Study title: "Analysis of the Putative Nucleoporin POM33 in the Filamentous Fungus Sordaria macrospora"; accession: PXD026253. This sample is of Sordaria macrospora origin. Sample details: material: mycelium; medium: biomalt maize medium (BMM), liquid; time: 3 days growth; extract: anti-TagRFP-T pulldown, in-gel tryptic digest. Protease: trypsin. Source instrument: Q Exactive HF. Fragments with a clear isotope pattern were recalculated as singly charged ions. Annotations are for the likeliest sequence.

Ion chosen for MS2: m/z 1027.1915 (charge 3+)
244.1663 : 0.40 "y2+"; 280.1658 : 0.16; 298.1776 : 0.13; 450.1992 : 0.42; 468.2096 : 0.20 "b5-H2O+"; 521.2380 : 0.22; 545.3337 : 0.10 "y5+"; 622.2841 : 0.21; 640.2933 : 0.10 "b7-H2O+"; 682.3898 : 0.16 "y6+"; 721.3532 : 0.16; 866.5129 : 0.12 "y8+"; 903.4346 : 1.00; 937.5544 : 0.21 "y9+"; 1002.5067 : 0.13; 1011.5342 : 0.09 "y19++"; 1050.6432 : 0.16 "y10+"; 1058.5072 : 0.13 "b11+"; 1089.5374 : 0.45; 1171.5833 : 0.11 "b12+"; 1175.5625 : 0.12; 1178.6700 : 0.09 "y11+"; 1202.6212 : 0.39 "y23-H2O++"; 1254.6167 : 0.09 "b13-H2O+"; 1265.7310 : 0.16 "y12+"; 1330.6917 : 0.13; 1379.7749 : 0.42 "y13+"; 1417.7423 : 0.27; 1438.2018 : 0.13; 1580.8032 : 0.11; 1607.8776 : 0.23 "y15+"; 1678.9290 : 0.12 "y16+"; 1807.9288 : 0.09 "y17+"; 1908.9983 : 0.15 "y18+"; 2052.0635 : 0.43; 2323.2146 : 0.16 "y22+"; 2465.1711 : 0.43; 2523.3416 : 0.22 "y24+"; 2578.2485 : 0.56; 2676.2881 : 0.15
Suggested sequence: EPTGTATVDSVITEADINSQLAALHSTIPK
Assignment confidence: good, 90%
PTMs: none
Chemical formula: C132H219N35O49
Calculated monoisotopic mass: 3078.5721 Da
Error: -6.3 ppm
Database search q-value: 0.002
From protein: Tryptophan synthase (SMACR_08139, A0A8S8ZDN7)
Residues: 283-312
Taxon: Sordaria macrospora
Order not shown by the fragments: E1-A6, T7-V8, D9-V11, D16-I17, A23-L24, S26-I28, P29-K30